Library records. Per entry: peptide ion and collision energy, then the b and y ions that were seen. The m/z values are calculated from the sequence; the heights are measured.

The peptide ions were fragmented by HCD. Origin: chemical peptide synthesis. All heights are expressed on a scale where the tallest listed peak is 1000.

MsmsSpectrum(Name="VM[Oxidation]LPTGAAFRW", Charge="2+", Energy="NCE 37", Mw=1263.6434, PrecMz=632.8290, productMz=[205.097, 247.111, 360.195, 361.198, 453.235, 508.267, 579.304, 650.341, 707.362, 808.410, 905.463, 1018.547], rel=[126, 527, 60, 26, 91, 32, 39, 19, 146, 166, 1000, 325], ann=["y1", "b2", "b3", "y2", "y8++", "y3", "y4", "y5", "y6", "y7", "y8", "y9"])

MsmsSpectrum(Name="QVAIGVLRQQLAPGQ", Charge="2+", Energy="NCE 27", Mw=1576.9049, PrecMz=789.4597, productMz=[147.076, 204.098, 228.134, 299.171, 301.151, 372.188, 412.255, 469.277, 483.298, 485.272, 547.327, 568.345, 603.870, 613.330, 639.388, 681.429, 687.914, 716.425, 741.389, 837.531, 897.490, 965.589, 1010.574, 1093.648, 1109.643, 1166.664, 1206.732, 1277.769, 1279.748, 1350.785, 1431.843, 1449.854], rel=[135, 100, 67, 98, 1000, 156, 24, 10, 6, 7, 23, 11, 14, 3, 16, 4, 2, 5, 3, 12, 25, 10, 36, 25, 14, 95, 86, 505, 40, 63, 6, 2], ann=["y1", "y2", "b2", "b3", "y3", "y4", "b4", "b5", "b9++", "y5", "b10++", "b6", "b11++", "y6", "b12++", "b7", "b13++", "b14++", "y7", "b8", "y8", "b9", "y9", "b10", "y10", "y11", "b11", "b12", "y12", "y13", "b14", "y14"])

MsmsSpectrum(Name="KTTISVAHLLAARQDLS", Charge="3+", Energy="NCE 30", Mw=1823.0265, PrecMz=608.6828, productMz=[106.050, 110.071, 219.134, 230.150, 331.198, 419.743, 444.282, 462.219, 476.285, 493.785, 531.314, 532.827, 562.315, 568.345, 597.833, 603.864, 618.321, 630.382, 647.367, 689.358, 690.883, 701.419, 745.944, 747.425, 760.395, 797.949, 803.457, 838.478, 848.473, 859.999, 873.479, 951.562, 986.563, 1123.622, 1194.659, 1293.727, 1380.759], rel=[73, 446, 39, 97, 31, 1000, 33, 19, 499, 10, 16, 146, 229, 120, 64, 17, 82, 49, 45, 288, 263, 319, 59, 151, 752, 608, 127, 207, 791, 63, 924, 26, 452, 120, 99, 20, 19], ann=["y1", "imm(H)", "y2", "b2", "b3", "b8++", "b4", "y4", "b9++", "y9++", "b5", "b10++", "y10++", "b11++", "y11++", "b12++", "y5", "b6", "y12++", "y6", "y13++", "b7", "b14++", "y14++", "y7", "y15++", "b15++", "b8", "y16++", "b16++", "y8", "b9", "y9", "y10", "y11", "y12", "y13"])

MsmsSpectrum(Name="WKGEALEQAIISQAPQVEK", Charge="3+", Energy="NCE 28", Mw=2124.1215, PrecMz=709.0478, productMz=[147.113, 315.182, 375.224, 471.738, 500.277, 503.282, 507.256, 563.798, 572.283, 600.335, 620.340, 671.372, 685.367, 799.431, 814.409, 886.463, 942.468, 999.547, 1013.505, 1112.631, 1126.589], rel=[89, 38, 42, 146, 39, 28, 323, 132, 42, 642, 33, 499, 155, 302, 116, 1000, 163, 746, 512, 48, 312], ann=["y1", "b2", "y3", "b8++", "y9++", "y4", "b9++", "b10++", "b5", "y5", "b11++", "y6", "b6", "y7", "b7", "y8", "b8", "y9", "b9", "y10", "b10"])

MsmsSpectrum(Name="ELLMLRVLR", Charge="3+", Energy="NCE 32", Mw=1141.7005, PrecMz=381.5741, productMz=[175.119, 272.190, 288.203, 328.732, 387.271, 394.252, 450.794, 507.336], rel=[227, 73, 38, 426, 73, 1000, 830, 60], ann=["y1", "y4++", "y2", "y5++", "y3", "y6++", "y7++", "y8++"])

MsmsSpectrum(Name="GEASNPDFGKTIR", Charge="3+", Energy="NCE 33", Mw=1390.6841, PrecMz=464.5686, productMz=[175.119, 187.071, 258.108, 259.176, 287.687, 288.203, 345.140, 361.221, 389.251, 418.735, 467.261, 517.346, 524.283, 567.799, 574.367, 603.317, 721.436, 836.462, 933.515, 1047.558], rel=[80, 472, 44, 3, 14, 22, 5, 138, 115, 68, 1000, 36, 148, 104, 202, 159, 284, 147, 403, 19], ann=["y1", "b2", "b3", "y4++", "y5++", "y2", "b4", "y6++", "y3", "y7++", "y8++", "y4", "y9++", "y10++", "y5", "y11++", "y6", "y7", "y8", "y9"])

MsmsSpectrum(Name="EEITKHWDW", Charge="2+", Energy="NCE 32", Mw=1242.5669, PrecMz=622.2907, productMz=[205.097, 259.092, 320.124, 372.177, 436.706, 493.248, 506.203, 520.246, 557.769, 643.262, 738.378, 771.357, 872.405, 924.457, 985.489, 1039.484], rel=[500, 1000, 543, 100, 119, 309, 98, 434, 111, 625, 86, 381, 886, 130, 426, 209], ann=["y1", "b2", "y2", "b3", "y6++", "y7++", "y3", "b8++", "y8++", "y4", "b6", "y5", "y6", "b7", "y7", "b8"])

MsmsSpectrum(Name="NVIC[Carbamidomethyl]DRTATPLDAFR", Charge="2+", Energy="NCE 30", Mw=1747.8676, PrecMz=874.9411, productMz=[175.119, 214.119, 322.187, 327.203, 393.224, 508.251, 574.315, 631.828, 714.351, 718.388, 758.361, 817.920, 819.436, 890.473, 991.521, 1031.494, 1241.631, 1356.658, 1427.695, 1574.763], rel=[228, 165, 21, 46, 1000, 23, 698, 26, 26, 116, 71, 26, 70, 76, 98, 153, 68, 651, 58, 83], ann=["y1", "b2", "y2", "b3", "y3", "y4", "y10++", "y11++", "b13++", "y6", "b6", "y14++", "y7", "y8", "y9", "b9", "b11", "b12", "b13", "b14"])

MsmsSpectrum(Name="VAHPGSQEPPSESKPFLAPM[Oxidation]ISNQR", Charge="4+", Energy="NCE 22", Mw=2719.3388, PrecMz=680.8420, productMz=[175.119, 303.178, 308.172, 309.172, 339.172, 403.693, 417.220, 431.216, 452.220, 462.246, 466.735, 500.746, 502.270, 504.252, 544.262, 545.284, 549.278, 596.969, 606.645, 608.783, 617.337, 620.648, 638.996, 645.337, 652.299, 652.999, 677.337, 682.010, 702.010, 716.347, 739.705, 752.901, 764.372, 768.716, 805.065, 806.379, 817.422, 838.407, 850.752, 860.938, 861.425, 874.431, 894.949, 903.432, 909.464, 930.468, 957.991, 1052.512, 1087.517, 1216.559, 1289.667, 1303.591], rel=[4, 5, 38, 20, 11, 93, 24, 1000, 107, 3, 48, 18, 2, 86, 10, 3, 7, 10, 18, 8, 79, 35, 542, 7, 6, 19, 55, 3, 25, 8, 8, 14, 24, 7, 15, 343, 13, 9, 3, 37, 134, 10, 55, 12, 157, 506, 93, 26, 5, 11, 4, 4], ann=["y1", "y2", "b3", "y5++", "b7++", "b8++", "y3", "y7++", "b9++", "b5", "y8++", "b10++", "y13+++", "y4", "b11++", "y14+++", "b6", "b17+++", "y16+++", "b12++", "y5", "b18+++", "y17+++", "y11++", "b13++", "b19+++", "b7", "y18+++", "b20+++", "b14++", "b21+++", "y13++", "y6", "b22+++", "y22+++", "b8", "y14++", "b16++", "y23+++", "y15++", "y7", "y24+++", "b17++", "b9", "y16++", "b18++", "y17++", "b20++", "b11", "b12", "y11", "b13"])

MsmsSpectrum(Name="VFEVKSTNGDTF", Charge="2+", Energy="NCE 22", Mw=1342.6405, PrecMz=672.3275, productMz=[166.086, 247.144, 267.134, 376.187, 382.161, 439.182, 475.255, 539.264, 549.259, 553.225, 589.788, 603.350, 622.793, 690.382, 741.305, 791.430, 869.400, 905.473, 962.494, 968.468, 1077.521, 1097.511, 1178.569, 1244.579], rel=[330, 876, 533, 516, 25, 41, 222, 202, 47, 79, 959, 44, 165, 48, 124, 95, 450, 154, 70, 387, 604, 1000, 242, 130], ann=["y1", "b2", "y2", "b3", "y3", "y4", "b4", "b10++", "y10++", "y5", "b11++", "b5", "y11++", "b6", "y7", "b7", "y8", "b8", "b9", "y9", "b10", "y10", "b11", "y11"])

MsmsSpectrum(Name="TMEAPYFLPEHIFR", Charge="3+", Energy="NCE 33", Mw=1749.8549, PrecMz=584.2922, productMz=[175.119, 233.095, 286.669, 322.187, 362.138, 399.716, 433.175, 435.271, 456.259, 529.793, 572.330, 611.324, 659.851, 693.291, 695.369, 701.373, 759.891, 798.426, 840.360, 911.510, 1058.578, 1221.641, 1318.694], rel=[40, 313, 21, 46, 149, 158, 29, 38, 47, 29, 118, 35, 214, 9, 39, 40, 5, 1000, 8, 234, 241, 81, 30], ann=["y1", "b2", "y4++", "y2", "b3", "y6++", "b4", "y3", "y7++", "y8++", "y4", "y9++", "y10++", "b6", "y11++", "y5", "y12++", "y6", "b7", "y7", "y8", "y9", "y10"])

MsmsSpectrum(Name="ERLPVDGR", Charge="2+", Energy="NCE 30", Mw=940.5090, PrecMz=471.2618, productMz=[175.119, 232.140, 248.648, 272.148, 286.151, 328.690, 347.167, 399.235, 406.741, 446.236, 496.288, 543.289, 595.356, 656.373, 710.383, 767.405], rel=[83, 1000, 4, 53, 110, 9, 145, 59, 316, 30, 6, 242, 118, 146, 688, 70], ann=["y1", "y2", "b4++", "y5++", "b2", "y6++", "y3", "b3", "y7++", "y4", "b4", "y5", "b5", "y6", "b6", "b7"])

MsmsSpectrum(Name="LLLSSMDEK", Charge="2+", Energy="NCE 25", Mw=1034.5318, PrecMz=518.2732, productMz=[147.113, 227.175, 276.155, 305.131, 340.259, 391.182, 405.189, 427.292, 461.731, 514.324, 522.223, 609.255, 645.364, 696.287, 760.391, 809.371, 889.434, 922.455], rel=[10, 689, 53, 1, 61, 18, 61, 15, 19, 2, 23, 92, 1, 394, 7, 1000, 1, 100], ann=["y1", "b2", "y2", "y5++", "b3", "y3", "y7++", "b4", "y8++", "b5", "y4", "y5", "b6", "y6", "b7", "y7", "b8", "y8"])

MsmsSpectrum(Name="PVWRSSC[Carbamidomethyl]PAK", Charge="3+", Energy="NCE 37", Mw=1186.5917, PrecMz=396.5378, productMz=[147.113, 197.128, 218.150, 270.158, 313.674, 315.203, 325.152, 357.190, 383.208, 403.203, 437.205, 475.233, 496.243, 539.309, 545.777, 562.265, 626.341, 649.297, 713.373, 805.398, 873.404, 991.478], rel=[779, 298, 296, 39, 18, 402, 189, 77, 25, 45, 53, 47, 151, 47, 106, 38, 26, 1000, 143, 57, 146, 49], ann=["y1", "b2", "y2", "b4++", "b5++", "y3", "y6++", "b6++", "b3", "y7++", "b7++", "y4", "y8++", "b4", "y9++", "y5", "b5", "y6", "b6", "y7", "b7", "y8"])